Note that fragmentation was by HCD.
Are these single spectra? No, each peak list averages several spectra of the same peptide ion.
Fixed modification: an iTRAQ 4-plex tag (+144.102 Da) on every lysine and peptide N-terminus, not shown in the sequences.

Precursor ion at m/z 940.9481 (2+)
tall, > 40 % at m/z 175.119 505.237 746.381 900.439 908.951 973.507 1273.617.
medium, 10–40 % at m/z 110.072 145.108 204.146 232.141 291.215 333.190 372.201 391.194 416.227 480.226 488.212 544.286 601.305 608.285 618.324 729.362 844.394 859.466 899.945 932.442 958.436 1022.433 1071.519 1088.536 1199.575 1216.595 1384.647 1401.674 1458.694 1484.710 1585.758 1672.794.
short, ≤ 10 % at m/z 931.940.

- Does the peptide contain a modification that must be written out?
  Yes. Mods: oxidation on M3.

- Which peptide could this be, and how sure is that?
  {"STM(ox)QGQDNIQINSER": 0.99}

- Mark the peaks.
  175.119 y1; 391.194 y3; 505.237 y4; 618.324 y5; 746.381 y6; 859.466 y7; 973.507 y8; 1088.536 y9; 1216.595 y10; 1273.617 y11; 1401.674 y12; 232.141 b1; 333.190 b2; 480.226 b3; 608.285 b4; 1022.433 b8; 488.212 y4-NH3; 1071.519 y9-NH3; 1199.575 y10-NH3; 1384.647 y12-NH3; 1484.710 y13-CH4SO; 1585.758 y14-CH4SO; 416.227 b3-CH4SO; 544.286 b4-CH4SO; 601.305 b5-CH4SO; 729.362 b6-CH4SO; 844.394 b7-CH4SO; 958.436 b8-CH4SO; 204.146 a1; 908.951 precursor-CH4SO++; 931.940 precursor-H2O++; 932.442 precursor-NH3++; 145.108 intact tag

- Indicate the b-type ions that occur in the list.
  b1, b2, b3, b4 and b8.

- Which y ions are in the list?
  y1, y3, y4, y5, y6, y7, y8, y9, y10, y11 and y12.